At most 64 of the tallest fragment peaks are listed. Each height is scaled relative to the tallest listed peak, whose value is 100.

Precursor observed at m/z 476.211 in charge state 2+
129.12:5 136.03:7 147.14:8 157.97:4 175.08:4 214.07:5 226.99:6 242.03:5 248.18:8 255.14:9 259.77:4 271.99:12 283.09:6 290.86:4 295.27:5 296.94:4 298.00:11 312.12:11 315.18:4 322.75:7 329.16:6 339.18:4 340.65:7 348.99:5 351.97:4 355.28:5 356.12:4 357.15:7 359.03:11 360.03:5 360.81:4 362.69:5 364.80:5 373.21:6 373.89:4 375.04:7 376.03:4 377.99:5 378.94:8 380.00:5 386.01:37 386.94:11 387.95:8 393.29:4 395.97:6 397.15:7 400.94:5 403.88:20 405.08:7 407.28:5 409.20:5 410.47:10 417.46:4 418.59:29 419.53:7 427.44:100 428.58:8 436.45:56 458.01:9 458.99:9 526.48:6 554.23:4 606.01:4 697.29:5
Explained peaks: 175.08 y1 +R, 271.99 y2 +P, 329.16 y3 +G, 214.07 b2 +RG, 248.18 b4++ +S[+79.9663]N, 255.14 y2-NH3, 697.29 y7-H3PO4, 283.09 b3-H3PO4, 397.15 b4-H3PO4, 129.12 a1, 312.12 y3-NH3 or b5++, 427.44 prec-H3PO4++
Sequence: RGS[+79.9663]NQGPR (confidence 99%)
Modified residues: phosphorylation on S3; Elemental formula: C33H59N16O15P; Monoisotopic mass: 950.4083 Da; Matched intensity: 30%; Cleavages seen: 5 of 7; Source protein: Metabotropic glycine receptor (Gpr158, Q8C419); Residues: 237-244; Species: Mus musculus; Neutral mass: 950.407 Da; Residues the ladder does not order: R1-G2, S3-N4

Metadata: Taxon: Mus musculus. Recorded on Orbitrap Fusion Lumos. Expect fragment mass errors of up to 0.5 m/z.